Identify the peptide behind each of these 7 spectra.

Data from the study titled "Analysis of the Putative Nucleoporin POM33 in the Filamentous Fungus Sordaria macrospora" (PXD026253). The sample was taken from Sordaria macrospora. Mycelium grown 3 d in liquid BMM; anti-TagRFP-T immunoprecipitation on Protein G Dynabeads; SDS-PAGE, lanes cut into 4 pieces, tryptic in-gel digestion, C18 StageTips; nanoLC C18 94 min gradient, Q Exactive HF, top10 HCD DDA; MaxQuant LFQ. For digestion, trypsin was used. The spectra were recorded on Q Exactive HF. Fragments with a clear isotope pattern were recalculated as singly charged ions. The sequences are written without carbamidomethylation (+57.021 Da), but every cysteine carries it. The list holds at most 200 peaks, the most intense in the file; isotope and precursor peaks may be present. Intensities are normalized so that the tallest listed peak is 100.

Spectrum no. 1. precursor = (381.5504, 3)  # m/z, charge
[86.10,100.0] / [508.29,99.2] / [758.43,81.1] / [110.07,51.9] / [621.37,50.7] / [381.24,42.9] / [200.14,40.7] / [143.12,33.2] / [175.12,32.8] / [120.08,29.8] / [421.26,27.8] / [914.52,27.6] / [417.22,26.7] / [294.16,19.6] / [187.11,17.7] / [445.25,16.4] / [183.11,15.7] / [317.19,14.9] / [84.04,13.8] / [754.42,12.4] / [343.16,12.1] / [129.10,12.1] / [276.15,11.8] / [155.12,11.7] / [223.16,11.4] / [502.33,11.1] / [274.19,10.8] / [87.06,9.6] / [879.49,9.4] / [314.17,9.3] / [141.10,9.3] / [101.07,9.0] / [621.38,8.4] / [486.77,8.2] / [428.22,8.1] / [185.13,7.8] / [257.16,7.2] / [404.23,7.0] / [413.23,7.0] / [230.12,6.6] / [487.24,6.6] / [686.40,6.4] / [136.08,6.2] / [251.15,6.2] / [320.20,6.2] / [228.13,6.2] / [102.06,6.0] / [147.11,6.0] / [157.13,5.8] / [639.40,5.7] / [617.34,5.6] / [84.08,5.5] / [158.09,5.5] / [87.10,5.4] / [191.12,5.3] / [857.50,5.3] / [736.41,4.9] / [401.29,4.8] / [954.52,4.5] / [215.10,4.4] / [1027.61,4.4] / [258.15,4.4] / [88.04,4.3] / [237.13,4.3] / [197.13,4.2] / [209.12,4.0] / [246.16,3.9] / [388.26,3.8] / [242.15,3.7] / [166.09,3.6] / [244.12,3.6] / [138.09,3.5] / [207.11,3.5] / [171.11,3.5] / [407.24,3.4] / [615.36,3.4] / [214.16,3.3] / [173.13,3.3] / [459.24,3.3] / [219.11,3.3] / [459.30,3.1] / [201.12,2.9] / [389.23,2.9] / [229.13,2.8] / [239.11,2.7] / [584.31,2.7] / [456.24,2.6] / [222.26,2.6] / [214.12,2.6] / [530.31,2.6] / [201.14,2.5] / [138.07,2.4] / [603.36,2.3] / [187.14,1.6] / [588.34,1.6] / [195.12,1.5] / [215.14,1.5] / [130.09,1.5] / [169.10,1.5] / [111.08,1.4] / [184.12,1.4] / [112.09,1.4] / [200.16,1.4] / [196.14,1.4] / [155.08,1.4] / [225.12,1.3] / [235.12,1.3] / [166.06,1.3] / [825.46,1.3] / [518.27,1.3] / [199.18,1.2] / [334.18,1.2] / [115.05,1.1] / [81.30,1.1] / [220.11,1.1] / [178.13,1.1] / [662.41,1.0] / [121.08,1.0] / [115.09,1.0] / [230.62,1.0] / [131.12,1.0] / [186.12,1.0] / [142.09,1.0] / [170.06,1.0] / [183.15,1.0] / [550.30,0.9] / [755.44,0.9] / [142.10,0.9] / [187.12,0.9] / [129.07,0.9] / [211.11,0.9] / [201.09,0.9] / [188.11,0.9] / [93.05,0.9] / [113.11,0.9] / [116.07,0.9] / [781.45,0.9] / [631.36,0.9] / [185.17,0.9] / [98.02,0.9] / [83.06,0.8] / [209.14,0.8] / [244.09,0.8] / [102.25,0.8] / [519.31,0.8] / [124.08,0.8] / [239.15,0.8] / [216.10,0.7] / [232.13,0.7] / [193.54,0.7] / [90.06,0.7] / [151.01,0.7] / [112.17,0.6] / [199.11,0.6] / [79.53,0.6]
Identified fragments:
ion	m/z
imm L/I	86.10
imm L/I 13C	87.10
imm D	88.04
imm H	110.07
imm H 13C	111.08
imm R-NH3	112.09
imm F	120.08
imm F 13C	121.08
a2	143.12
y1-NH3	158.09
b2	171.11
y1	175.12
y5^2	320.20
y3	401.29
y7-H2O^2	404.23
y7^2	413.23
b8^2	428.22
y8^2	486.77
y4	502.33
y5-H2O	621.38
y5	639.40
y6-H2O	736.41
y6	754.42
y7	825.46
y8-H2O	954.52
Best hit: GIFADHTLLR
ID confidence: almost certain, 98%
Other candidates: none
Formula: C52H83N15O14 | Explained intensity: 29% | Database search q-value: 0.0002
Likely interfering peptide: DVQIAGIQAAR (3+, m/z 381.22): b2 215.10, y2 246.16, y3 317.19, b3 343.16, y4 445.25, b4 456.24, b6 584.31, y6 615.36, y7 686.40

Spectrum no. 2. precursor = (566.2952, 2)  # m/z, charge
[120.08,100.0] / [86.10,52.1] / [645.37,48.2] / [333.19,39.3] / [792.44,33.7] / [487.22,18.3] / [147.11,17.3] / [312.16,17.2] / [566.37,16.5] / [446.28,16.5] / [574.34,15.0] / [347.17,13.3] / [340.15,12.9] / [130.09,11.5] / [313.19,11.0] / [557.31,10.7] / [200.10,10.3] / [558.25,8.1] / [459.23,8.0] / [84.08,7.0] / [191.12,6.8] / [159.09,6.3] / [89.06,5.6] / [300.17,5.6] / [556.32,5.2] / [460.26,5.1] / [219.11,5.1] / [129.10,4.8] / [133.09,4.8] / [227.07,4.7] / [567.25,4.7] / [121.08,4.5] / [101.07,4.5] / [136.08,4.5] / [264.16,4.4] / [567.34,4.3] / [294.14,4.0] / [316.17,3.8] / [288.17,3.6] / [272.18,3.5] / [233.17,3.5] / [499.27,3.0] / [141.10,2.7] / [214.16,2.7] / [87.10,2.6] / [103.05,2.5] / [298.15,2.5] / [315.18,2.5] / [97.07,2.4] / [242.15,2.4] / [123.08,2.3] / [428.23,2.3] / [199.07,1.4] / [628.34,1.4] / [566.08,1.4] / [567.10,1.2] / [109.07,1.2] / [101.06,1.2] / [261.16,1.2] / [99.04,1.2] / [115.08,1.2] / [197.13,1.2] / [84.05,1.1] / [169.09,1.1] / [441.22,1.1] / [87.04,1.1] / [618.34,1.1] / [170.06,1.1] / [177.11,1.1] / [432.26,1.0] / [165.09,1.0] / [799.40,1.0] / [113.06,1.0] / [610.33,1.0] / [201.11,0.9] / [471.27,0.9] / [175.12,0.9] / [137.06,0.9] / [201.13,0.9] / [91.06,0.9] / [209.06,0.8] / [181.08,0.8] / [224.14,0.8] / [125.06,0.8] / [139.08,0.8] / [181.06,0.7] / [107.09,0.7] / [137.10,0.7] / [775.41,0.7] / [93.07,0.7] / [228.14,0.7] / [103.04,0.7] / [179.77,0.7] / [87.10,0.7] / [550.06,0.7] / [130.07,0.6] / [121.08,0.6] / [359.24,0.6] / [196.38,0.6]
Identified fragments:
ion	m/z
a1	84.05
imm K-NH3	84.08
imm L/I	86.10
imm L/I 13C	87.10
imm Q	101.07
imm F	120.08
imm F 13C	121.08
y1-H2O	129.10
y1-NH3	130.09
y1	147.11
imm W	159.09
internal FA-CO	191.12
a2	199.07
internal AQ	200.10
internal AQ 13C	201.11
b2-H2O	209.06
internal QL-CO	214.16
internal FA	219.11
b2	227.07
internal IF-CO	233.17
internal QL	242.15
internal IF	261.16
internal LW-CO	272.18
internal LW	300.17
a3	312.16
internal AQL	313.19
y2-H2O	315.18
y2-NH3	316.17
y2	333.19
b3	340.15
internal FAQ	347.17
internal QLW	428.23
y3	446.28
a4	459.23
internal IFAQ	460.26
b4	487.22
internal AQLW	499.27
y4-H2O	556.32
y4-NH3	557.31
b5	558.25
y4	574.34
y5-NH3	628.34
y5	645.37
y6-NH3	775.41
y6	792.44
b7	799.40
Best hit: [-17.0265]-QDIFAQLWK
ID confidence: almost certain, 99%
Other candidates: none
Formula: C55H78N12O14 | Explained intensity: 84% | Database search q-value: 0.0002

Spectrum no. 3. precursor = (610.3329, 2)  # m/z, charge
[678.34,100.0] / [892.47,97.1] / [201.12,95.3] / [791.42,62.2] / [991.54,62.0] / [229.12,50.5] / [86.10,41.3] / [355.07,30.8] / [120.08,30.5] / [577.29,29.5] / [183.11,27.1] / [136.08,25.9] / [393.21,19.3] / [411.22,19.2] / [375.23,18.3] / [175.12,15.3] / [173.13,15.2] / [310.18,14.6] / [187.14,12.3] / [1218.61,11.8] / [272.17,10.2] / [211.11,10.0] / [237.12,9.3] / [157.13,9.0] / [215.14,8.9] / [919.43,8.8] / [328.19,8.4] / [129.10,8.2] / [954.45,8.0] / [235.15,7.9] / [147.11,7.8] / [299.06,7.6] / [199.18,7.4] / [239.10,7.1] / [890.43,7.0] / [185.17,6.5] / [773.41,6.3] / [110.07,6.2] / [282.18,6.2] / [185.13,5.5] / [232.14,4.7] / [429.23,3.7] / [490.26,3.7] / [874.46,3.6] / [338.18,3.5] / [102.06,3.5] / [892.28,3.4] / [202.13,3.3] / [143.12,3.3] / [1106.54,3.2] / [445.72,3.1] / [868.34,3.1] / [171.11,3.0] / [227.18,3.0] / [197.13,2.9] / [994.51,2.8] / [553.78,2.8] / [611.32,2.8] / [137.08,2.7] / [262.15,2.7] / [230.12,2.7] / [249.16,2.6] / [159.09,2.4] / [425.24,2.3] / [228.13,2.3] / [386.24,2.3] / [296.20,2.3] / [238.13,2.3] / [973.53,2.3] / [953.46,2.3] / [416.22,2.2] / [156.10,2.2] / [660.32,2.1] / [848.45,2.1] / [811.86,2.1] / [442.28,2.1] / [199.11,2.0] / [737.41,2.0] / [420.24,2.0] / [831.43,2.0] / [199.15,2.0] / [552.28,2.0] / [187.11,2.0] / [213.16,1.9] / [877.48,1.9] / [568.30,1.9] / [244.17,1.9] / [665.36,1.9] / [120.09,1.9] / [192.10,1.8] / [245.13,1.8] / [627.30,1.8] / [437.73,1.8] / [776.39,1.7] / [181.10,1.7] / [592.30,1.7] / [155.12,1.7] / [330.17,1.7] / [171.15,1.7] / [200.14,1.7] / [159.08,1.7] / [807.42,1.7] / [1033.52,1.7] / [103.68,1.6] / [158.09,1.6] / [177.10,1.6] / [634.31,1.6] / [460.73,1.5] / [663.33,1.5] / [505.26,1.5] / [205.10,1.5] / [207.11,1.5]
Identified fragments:
ion	m/z
imm L/I	86.10
a1	102.06
y1-NH3	158.09
internal VV-CO	171.15
y1	175.12
internal TL-CO	187.14
internal TL-H2O	197.13
internal VV	199.15
a2	201.12
a2 13C	202.13
b2-H2O	211.11
internal TL	215.14
b2	229.12
b2 13C	230.12
y2-NH3	245.13
y2	262.15
b3-H2O	310.18
b3	328.19
y3	375.23
b4-H2O	411.22
b4	429.23
y8-H2O^2	437.73
y4	490.26
y5	577.29
y6-H2O	660.32
y6	678.34
y7-H2O	773.41
y7	791.42
y8-H2O	874.46
y8	892.47
y9-H2O	973.53
y9	991.54
Best hit: EVVTLTSDLSR
ID confidence: almost certain, 99%
Other candidates: none
Formula: C51H90N14O20 | Explained intensity: 63% | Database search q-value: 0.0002

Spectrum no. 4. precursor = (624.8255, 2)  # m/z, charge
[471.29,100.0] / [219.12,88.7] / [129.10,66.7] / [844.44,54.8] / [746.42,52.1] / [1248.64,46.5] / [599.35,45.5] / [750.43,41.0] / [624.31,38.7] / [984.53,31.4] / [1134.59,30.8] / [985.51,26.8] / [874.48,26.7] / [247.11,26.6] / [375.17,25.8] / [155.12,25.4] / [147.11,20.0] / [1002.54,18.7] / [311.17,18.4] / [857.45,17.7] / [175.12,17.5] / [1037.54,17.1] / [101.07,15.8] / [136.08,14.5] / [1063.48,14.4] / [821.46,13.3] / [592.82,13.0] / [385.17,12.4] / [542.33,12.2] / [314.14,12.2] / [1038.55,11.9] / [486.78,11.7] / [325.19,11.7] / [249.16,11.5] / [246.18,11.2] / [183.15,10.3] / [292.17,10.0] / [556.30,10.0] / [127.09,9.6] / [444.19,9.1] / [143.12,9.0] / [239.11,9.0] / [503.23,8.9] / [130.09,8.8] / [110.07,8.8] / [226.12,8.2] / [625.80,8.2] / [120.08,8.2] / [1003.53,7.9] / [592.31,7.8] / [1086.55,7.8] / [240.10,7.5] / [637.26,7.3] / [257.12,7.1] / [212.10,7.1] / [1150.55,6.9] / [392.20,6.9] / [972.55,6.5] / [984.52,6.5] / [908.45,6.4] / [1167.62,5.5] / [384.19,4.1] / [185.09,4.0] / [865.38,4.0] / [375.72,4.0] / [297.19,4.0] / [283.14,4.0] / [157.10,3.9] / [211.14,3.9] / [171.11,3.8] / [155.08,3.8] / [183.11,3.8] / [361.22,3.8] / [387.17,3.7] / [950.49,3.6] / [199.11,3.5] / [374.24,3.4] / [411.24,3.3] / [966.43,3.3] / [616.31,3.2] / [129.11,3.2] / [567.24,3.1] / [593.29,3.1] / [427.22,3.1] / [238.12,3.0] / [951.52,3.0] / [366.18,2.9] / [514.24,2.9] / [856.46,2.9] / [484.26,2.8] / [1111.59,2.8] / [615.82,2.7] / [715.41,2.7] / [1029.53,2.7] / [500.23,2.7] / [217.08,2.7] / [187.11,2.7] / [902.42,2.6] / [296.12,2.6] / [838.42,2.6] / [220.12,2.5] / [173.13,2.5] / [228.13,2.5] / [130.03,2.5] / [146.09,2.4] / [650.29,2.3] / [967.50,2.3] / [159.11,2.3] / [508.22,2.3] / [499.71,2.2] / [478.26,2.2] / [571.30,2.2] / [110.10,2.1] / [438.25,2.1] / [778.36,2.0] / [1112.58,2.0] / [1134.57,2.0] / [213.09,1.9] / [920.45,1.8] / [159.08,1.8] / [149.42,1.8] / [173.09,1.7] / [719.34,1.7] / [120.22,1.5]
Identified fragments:
ion	m/z
imm Q	101.07
imm F	120.08
y1-H2O	129.10
y1-NH3	130.09
y1	147.11
b2-CH4SO	183.11
a2	219.12
a2 13C	220.12
internal GAP	226.12
internal GAV	228.13
y2	246.18
b2	247.11
internal GAPG	283.14
b3-CH4SO	311.17
internal PGAV	325.19
y4	374.24
b3	375.17
y5	471.29
b4	503.23
y6	542.33
y7	599.35
p-H2O^2	615.82
p-NH3^2	616.31
b5	650.29
y8	746.42
b7	778.36
y9-NH3	857.45
y9	874.48
y10-NH3	985.51
y10	1002.54
p	1248.64
Best hit: M[+15.9949]VQQFGAPGAVK
ID confidence: almost certain, 99%
Other candidates: none
Formula: C55H89N15O16S | Explained intensity: 50% | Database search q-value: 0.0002

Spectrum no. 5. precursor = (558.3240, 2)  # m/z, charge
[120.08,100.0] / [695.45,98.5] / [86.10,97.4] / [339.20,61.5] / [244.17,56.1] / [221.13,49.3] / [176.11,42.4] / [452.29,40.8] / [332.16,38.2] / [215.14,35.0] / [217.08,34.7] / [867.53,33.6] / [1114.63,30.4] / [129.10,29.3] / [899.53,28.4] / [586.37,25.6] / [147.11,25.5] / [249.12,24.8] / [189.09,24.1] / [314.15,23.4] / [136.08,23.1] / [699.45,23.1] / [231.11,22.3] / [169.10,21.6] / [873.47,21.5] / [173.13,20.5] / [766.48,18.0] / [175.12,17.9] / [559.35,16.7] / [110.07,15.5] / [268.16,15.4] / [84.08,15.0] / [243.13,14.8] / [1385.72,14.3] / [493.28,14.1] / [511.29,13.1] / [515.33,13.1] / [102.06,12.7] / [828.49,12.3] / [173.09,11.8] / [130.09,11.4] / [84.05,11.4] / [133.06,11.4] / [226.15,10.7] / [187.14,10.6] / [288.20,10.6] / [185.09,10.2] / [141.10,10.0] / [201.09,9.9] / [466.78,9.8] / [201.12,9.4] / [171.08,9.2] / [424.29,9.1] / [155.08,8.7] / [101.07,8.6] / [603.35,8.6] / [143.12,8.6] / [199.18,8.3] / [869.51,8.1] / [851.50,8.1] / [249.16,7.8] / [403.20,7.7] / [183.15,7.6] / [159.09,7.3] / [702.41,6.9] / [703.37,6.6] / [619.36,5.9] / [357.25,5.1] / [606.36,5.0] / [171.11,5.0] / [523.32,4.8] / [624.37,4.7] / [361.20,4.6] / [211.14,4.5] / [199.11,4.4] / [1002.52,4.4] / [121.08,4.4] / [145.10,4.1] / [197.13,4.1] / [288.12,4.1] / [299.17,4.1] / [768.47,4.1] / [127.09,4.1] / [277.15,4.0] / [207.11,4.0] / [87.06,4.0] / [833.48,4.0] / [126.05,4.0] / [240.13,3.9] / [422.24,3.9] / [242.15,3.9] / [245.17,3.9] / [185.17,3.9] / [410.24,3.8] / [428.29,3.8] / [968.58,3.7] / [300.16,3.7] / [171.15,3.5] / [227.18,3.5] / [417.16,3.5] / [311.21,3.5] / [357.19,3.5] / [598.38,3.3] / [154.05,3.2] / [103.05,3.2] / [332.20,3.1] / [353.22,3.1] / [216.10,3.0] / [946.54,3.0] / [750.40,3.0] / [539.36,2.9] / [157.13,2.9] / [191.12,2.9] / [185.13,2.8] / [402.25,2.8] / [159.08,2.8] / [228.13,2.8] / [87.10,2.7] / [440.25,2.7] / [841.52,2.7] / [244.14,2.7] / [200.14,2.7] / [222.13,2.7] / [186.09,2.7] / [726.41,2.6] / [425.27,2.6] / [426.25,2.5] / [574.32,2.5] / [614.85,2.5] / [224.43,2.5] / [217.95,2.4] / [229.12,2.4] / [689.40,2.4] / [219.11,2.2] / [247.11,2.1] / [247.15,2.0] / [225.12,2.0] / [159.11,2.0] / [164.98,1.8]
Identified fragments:
ion	m/z
imm K-NH3	84.08
imm L/I	86.10
imm L/I 13C	87.10
imm F	120.08
imm F 13C	121.08
y1-H2O	129.10
y1-NH3	130.09
y1	147.11
a2	221.13
a2 13C	222.13
y2-H2O	226.15
b2-H2O	231.11
internal APA	240.13
internal AVA	242.15
y2	244.17
y2 13C	245.17
b2	249.12
internal PAV	268.16
b3-H2O	332.16
internal APAV	339.20
y3	357.25
b4-H2O	403.20
y9-H2O^2	425.27
y4	428.29
internal PAVAI	452.29
y7	695.45
y8	766.48
y9	867.53
y10	968.58
Best hit: FTTAPAVAIPK
ID confidence: almost certain, 99%
Other candidates: none
Formula: C53H86N12O14 | Explained intensity: 46% | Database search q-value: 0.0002

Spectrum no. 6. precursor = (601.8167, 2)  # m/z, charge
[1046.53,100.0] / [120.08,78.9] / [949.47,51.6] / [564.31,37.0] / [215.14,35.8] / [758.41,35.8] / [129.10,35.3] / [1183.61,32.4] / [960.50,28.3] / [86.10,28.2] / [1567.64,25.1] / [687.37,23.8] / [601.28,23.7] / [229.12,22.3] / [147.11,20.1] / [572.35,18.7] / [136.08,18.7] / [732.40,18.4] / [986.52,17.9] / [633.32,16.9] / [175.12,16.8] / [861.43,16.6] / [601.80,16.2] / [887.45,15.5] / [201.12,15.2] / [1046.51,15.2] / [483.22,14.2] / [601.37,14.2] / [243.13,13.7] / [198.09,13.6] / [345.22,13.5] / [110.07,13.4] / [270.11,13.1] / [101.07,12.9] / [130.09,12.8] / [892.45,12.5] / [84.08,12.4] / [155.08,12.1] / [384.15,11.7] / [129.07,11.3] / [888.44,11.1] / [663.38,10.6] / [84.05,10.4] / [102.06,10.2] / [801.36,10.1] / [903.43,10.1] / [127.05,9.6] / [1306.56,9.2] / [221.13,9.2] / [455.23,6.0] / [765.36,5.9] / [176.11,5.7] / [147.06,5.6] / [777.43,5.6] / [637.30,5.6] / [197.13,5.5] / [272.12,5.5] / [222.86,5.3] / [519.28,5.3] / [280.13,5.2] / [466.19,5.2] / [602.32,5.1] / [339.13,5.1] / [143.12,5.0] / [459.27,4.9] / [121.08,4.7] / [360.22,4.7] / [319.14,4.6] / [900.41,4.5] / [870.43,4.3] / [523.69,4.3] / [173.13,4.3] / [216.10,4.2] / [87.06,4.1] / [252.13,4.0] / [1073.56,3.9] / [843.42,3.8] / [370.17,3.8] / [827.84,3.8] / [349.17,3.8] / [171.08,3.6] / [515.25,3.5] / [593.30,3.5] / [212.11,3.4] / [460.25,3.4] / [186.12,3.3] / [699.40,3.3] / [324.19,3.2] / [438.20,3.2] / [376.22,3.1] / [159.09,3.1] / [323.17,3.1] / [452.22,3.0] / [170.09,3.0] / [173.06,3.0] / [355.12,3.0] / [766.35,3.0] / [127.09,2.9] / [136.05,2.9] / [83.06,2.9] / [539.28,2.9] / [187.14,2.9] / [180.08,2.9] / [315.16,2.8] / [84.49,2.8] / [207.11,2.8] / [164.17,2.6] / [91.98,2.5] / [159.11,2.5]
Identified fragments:
ion	m/z
imm E-H2O	84.05
imm K-NH3	84.08
imm L/I	86.10
imm N	87.06
a1	102.06
y1-H2O	129.10
y1-NH3	130.09
y1	147.11
a2	215.14
b2	243.13
b3-H2O	324.19
y3	349.17
y5	519.28
p-NH3^2	593.30
y6	633.32
y7	732.40
y8-H2O	843.42
y8	861.43
y9	960.50
Best hit: EIVEVNGLSDK
ID confidence: almost certain, 99%
Other candidates: none
Formula: C51H87N13O20 | Explained intensity: 22% | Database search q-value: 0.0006

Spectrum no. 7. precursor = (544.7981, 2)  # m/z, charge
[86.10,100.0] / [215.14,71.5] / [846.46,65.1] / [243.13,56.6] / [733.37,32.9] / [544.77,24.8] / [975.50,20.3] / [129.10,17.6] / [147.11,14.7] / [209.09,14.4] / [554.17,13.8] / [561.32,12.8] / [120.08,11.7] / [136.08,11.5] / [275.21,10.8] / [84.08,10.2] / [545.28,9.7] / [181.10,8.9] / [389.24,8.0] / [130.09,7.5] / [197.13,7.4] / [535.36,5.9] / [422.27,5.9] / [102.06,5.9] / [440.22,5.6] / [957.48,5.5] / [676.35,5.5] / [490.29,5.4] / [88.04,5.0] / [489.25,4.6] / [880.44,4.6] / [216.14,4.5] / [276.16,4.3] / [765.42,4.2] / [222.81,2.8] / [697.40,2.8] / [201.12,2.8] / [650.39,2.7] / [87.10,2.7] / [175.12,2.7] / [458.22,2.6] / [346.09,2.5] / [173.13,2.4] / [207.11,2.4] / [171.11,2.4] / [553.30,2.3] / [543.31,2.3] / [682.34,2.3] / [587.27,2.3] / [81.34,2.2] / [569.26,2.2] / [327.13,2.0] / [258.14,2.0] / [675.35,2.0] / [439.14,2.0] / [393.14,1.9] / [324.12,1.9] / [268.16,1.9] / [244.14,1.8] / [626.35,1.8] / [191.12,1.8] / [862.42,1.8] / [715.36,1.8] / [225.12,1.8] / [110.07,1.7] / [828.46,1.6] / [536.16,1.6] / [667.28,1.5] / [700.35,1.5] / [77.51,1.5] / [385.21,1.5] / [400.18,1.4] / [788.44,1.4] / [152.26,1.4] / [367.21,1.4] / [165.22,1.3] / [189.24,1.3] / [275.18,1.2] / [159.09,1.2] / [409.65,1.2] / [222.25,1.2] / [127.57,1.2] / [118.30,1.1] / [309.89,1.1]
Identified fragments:
ion	m/z
imm K-NH3	84.08
imm L/I	86.10
imm L/I 13C	87.10
imm D	88.04
imm E	102.06
y1-H2O	129.10
y1-NH3	130.09
y1	147.11
internal LG	171.11
a2	215.14
a2 13C	216.14
b2-H2O	225.12
b2	243.13
b2 13C	244.14
y2-H2O	258.14
y2	276.16
y3	389.24
y4	490.29
y5	561.32
y6	676.35
b7-H2O	682.34
b7	700.35
y7-H2O	715.36
y7	733.37
y8	846.46
y9-H2O	957.48
y9	975.50
Best hit: IELGDATLEK
ID confidence: highly likely, 90%
Other candidates: none
Formula: C47H81N11O18 | Explained intensity: 68% | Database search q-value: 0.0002